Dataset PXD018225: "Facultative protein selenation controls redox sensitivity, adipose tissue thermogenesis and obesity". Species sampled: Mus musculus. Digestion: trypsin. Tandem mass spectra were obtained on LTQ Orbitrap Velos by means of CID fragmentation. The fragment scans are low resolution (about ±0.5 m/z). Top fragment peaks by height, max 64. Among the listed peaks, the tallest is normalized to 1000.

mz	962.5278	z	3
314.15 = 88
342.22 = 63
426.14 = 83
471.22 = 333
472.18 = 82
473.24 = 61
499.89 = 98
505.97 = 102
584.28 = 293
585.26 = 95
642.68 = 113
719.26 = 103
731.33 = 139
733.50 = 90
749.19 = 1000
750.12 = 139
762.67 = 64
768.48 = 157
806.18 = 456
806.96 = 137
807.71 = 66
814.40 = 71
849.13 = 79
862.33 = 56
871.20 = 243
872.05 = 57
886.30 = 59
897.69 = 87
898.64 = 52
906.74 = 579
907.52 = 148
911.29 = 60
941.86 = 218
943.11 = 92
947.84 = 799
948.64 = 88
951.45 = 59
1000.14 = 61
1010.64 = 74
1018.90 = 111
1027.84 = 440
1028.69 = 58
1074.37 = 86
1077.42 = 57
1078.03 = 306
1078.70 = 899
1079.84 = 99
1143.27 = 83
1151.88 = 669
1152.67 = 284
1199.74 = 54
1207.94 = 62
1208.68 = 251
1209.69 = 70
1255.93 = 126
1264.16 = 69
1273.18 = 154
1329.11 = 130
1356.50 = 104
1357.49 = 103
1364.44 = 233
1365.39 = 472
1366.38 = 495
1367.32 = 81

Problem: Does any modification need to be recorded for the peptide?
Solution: Yes; N-ethylmaleimide on C1, a TMT 6/10/11-plex tag on K12, a TMT 6/10/11-plex tag on K16 and a TMT 6/10/11-plex tag on K17.

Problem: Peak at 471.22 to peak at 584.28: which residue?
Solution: Observed 113.06, residue mass 113.08, matched to leucine or isoleucine (L/I).

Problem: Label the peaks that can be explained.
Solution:
y2 +K[TMT6plex]K[TMT6plex] 733.50
y4 +NY 1010.64
y4^2 505.97
y6^2 +K[TMT6plex]E 749.19
y8^2 +ED 871.20
y9^2 +A 906.74
y10^3 +L 642.68
y11^2 +E 1027.84
y12^2 +T 1078.03
y12^3 719.26
y13^2 +F 1151.88
y13^3 768.48
y14^2 +L 1208.68
y14^3 806.18
y15^2 +E 1273.18
y15^3 849.13
y16^2 +L 1329.11
b2 +C[Nethylmaleimide]L 342.22
b3 +E 471.22
b4 +L 584.28
b5 +F 731.33
b8 +TEL 1074.37
b15^2 1077.42
b16^2 +K[TMT6plex] 1255.93
y9-H2O^2 897.69
b6-H2O 814.40
a2 314.15
b3+i 472.18
b4+i 585.26

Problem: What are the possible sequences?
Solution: C[Nethylmaleimide]LELFTELAEDK[TMT6plex]ENYK[TMT6plex]K[TMT6plex]
Conf.: 99%
Not ruled out: none in contention

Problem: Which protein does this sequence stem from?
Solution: Heat shock protein HSP 90-alpha (Hsp90aa1, P07901), residues 421 to 437.

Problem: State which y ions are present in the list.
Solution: y2, y4, y6, y8, y9, y10, y11, y12, y13, y14, y15 and y16.

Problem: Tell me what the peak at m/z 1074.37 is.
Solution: The peak at m/z 1074.37 belongs to b8, i.e. the first 8 residues (CLELFTEL), charge 1+.

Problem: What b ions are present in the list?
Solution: b2, b3, b4, b5, b8, b15 and b16.